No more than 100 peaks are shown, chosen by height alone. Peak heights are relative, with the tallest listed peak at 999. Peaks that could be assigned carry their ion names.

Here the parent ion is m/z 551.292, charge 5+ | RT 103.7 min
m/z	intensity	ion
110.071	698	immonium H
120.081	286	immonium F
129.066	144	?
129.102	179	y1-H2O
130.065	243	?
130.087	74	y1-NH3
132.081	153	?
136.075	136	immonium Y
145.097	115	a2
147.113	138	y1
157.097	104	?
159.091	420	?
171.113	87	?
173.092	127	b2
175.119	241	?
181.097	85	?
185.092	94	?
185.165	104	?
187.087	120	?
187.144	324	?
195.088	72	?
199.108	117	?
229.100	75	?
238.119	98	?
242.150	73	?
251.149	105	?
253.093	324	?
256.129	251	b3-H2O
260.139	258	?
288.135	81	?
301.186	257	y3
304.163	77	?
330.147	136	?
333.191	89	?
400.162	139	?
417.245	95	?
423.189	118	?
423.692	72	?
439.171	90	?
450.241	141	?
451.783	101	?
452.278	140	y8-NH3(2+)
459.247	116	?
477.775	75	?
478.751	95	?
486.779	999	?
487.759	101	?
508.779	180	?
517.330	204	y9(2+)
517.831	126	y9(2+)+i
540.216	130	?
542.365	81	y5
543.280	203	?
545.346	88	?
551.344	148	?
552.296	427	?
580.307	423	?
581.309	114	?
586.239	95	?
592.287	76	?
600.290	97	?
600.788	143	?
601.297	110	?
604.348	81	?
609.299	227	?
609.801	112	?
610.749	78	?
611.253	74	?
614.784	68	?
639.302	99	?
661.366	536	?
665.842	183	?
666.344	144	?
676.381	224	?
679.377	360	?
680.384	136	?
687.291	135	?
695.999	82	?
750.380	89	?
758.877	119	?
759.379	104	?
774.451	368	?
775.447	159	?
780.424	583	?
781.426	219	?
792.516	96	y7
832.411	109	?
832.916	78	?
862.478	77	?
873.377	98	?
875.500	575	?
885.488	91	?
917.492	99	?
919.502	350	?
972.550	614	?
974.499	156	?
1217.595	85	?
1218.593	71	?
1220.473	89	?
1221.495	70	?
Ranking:
1. ATTLPTDFHYETDNLIQLHLKPGK (90%)
Elemental formula: C125H194N32O38 | Theoretical neutral mass: 2751.4232 Da | Share of listed intensity explained: 16% | Bonds covered: 6 of 23 | Protein match: Condensin complex subunit 2 (Ncaph, Q8C156) | Precursor neutral mass: 2751.424 Da | Order not shown by the fragments: A1-T2, T3-L15, I16-Q17, L18-H19, L20-K21, P22-G23
Probable second peptide in the scan: TWDHFWLNEGHTVYLER (4+), giving y1 175.119, b2 288.135, y2 304.163, y3 417.245, b4 540.216, y4 580.307, y5 679.377, b5 687.291, y6 780.424, y8 974.499, y10 1217.595

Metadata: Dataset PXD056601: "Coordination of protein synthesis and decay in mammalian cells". The sample was prepared from Mus musculus. The sample was digested using trypsin. The instrument was Orbitrap Exploris 480, and the fragmentation method was HCD.